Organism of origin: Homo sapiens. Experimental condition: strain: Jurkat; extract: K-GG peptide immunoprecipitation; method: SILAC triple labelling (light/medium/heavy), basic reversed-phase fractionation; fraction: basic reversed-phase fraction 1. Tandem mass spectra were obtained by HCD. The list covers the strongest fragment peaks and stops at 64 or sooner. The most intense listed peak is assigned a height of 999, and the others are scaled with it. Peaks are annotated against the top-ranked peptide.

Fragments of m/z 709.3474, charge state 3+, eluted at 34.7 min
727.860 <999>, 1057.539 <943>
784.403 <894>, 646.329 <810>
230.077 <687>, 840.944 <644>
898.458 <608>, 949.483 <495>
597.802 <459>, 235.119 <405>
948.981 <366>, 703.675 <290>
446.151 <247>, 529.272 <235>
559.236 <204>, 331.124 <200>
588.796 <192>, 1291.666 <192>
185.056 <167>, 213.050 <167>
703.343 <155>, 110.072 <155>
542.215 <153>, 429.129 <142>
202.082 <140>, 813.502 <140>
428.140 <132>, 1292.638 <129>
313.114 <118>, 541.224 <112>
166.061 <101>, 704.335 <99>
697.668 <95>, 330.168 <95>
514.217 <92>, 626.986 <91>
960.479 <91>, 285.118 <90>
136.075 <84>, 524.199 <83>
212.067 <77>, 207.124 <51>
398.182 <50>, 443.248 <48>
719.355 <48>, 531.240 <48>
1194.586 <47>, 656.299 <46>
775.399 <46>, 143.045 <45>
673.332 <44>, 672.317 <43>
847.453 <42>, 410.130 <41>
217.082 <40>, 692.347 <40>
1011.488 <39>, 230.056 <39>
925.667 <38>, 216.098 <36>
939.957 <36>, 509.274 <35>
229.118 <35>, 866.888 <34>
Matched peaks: 775.399 y7 | 960.479 y9 | 1057.539 y10 | 529.272 y10 2+ | 1194.586 y11 | 597.802 y11 2+ | 646.329 y12 2+ | 727.860 y13 2+ | 784.403 y14 2+ | 840.944 y15 2+ | 898.458 y16 2+ | 948.981 y17 2+ | 230.077 b2 | 331.124 b3 | 446.151 b4 | 559.236 b5 | 672.317 b6 | 588.796 y11-H2O 2+ | 212.067 b2-H2O | 213.050 b2-NH3 | 313.114 b3-H2O | 428.140 b4-H2O | 429.129 b4-NH3 | 541.224 b5-H2O | 542.215 b5-NH3 | 202.082 a2 | 531.240 a5 | 703.343 precursor-H2O 3+ | 703.675 precursor-NH3 3+ | 207.124 PH-CO internal | 216.098 NT internal | 217.082 TD internal | 229.118 DL internal | 235.119 PH internal | 330.168 TDL internal | 398.182 YPH internal | 443.248 TDLI internal | 110.072 imm. H | 136.075 imm. Y | 949.483 y17 2+ 13C
ID: DNTDLIYPHPNASAEKARN [99%]
Molecular formula: C90H140N28O32
Mass error: +0.7 ppm
Backbone bonds with an ion: 10 of 18
From protein: TBC1 domain family member 2B (TBC1D2B, Q9UPU7)
Position in protein: 169-187
Organism: Homo sapiens
Precursor neutral mass: 2125.020 Da